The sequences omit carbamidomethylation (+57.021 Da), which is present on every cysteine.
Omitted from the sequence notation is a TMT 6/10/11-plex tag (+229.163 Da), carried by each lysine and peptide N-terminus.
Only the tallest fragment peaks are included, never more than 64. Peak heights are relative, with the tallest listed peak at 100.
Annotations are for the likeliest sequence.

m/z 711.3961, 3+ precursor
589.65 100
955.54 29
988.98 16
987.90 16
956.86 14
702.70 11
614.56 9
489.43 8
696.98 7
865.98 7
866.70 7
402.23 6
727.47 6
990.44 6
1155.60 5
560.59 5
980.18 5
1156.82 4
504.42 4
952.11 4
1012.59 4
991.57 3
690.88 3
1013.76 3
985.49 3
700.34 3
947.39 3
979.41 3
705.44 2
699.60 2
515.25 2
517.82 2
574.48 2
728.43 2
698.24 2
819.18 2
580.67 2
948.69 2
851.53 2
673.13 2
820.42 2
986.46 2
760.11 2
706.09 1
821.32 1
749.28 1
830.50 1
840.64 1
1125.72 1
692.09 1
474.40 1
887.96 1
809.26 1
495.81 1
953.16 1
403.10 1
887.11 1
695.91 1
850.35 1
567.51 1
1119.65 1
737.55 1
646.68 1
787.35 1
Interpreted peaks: nothing assigned
Possible identities: no peptide assigned
Neutral mass: 2131.166 Da

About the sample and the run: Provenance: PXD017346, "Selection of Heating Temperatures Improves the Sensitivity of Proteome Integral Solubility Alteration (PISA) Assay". Species: Homo sapiens. Conditions of this sample: material: cell line lysate. The sample was digested using trypsin. Fragmentation: CID; instrument: Orbitrap Fusion. Fragment tolerance: 0.5 m/z.